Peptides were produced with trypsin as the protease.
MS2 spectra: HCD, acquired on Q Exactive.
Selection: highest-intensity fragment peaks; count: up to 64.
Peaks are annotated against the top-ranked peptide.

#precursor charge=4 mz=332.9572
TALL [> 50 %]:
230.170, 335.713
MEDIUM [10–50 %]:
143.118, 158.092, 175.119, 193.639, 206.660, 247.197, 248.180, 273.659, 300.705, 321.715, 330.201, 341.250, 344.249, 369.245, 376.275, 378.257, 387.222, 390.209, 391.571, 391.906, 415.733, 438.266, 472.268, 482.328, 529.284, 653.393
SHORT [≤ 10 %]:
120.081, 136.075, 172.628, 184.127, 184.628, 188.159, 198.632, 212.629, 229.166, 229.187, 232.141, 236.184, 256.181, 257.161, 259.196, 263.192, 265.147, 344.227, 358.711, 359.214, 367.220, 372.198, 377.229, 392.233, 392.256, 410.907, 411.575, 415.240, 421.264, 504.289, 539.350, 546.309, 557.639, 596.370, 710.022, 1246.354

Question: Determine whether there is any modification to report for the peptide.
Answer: Yes, a TMT 6/10/11-plex tag on the N-terminus.

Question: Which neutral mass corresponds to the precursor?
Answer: Multiplying (m/z − 1.00728) by 4 gives a neutral mass of 1327.800 Da.

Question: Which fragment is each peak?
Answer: 158.092 (y1-NH3); 175.119 (y1); 193.639 (b1 2+); 230.170 (whole tag); 265.147 (y5-NH3 2+); 273.659 (y5 2+); 330.201 (y6 2+); 335.713 (b5 2+); 358.711 (y7 2+); 372.198 (int GGTR); 387.222 (y8 2+); 392.256 (b6 2+); 415.240 (y3-NH3); 415.733 (y9 2+); 482.328 (b2-NH3); 529.284 (y5-NH3); 539.350 (b3-NH3); 546.309 (y5); 596.370 (b4-NH3); 653.393 (b5-NH3)

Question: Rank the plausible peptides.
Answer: [TMT6plex]-RLGGGLGGTRR [high, 99%]

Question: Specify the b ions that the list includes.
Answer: b1, b5 and b6.